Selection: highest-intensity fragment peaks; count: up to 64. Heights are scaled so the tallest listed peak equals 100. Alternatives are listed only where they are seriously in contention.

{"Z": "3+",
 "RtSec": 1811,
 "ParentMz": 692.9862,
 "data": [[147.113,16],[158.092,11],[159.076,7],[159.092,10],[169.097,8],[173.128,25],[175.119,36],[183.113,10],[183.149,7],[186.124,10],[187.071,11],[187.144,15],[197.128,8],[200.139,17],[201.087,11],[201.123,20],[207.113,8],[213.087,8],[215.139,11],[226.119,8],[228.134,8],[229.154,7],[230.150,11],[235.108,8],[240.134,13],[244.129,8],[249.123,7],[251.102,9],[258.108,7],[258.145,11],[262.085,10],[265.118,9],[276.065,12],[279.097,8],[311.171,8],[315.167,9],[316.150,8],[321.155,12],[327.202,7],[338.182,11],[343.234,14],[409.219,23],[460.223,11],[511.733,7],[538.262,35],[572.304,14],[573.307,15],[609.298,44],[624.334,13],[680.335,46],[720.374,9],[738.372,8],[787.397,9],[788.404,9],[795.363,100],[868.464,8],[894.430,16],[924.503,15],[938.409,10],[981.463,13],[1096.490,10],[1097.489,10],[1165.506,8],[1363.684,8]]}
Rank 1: AKEMIFTC(cam)DSVDAAEAYR [99%]
PTMs: carbamidomethylation on C8; Chemical formula: C88H137N23O31S2; Monoisotopic mass: 2075.9292 Da; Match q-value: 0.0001; Source protein: short-chain-enoyl-CoA hydratase (crt, C7G753); Position in protein: 165-182; Taxon: Roseburia intestinalis; Precursor neutral mass: 2075.937 Da; Stretches of unproven order: A1-K2, E3-M4, T7-S10
Fragment assignments: 158.092 y1-NH3+, 159.076 internal DA-CO, 175.119 y1+, 183.113 b2-NH3+, 187.071 internal DA, 200.139 b2+, 201.087 internal AE, 207.113 internal AY-CO, 230.150 internal KE-CO, 235.108 internal AY, 240.134 internal KE-H2O, 249.123 internal FT, 258.108 internal DAA, 258.145 internal KE, 262.085 internal TC(cam), 276.065 internal C(cam)D, 311.171 b3-H2O+, 321.155 y2-NH3+, 338.182 y2+, 409.219 y3+, 460.223 b4+, 538.262 y4+, 573.307 b5+, 609.298 y5+, 680.335 y6+, 720.374 b6+, 795.363 y7+, 894.430 y8+, 1165.506 b10-H2O+

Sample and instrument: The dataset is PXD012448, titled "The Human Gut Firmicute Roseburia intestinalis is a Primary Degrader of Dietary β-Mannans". Sample from Roseburia intestinalis L1-82. Conditions of this sample: strain: L1-82; genome: PRJNA30005; medium: YCFA with 0.5% glucose; time: mid-exponential phase. Protease: trypsin. Recorded with HCD fragmentation (instrument: Q Exactive).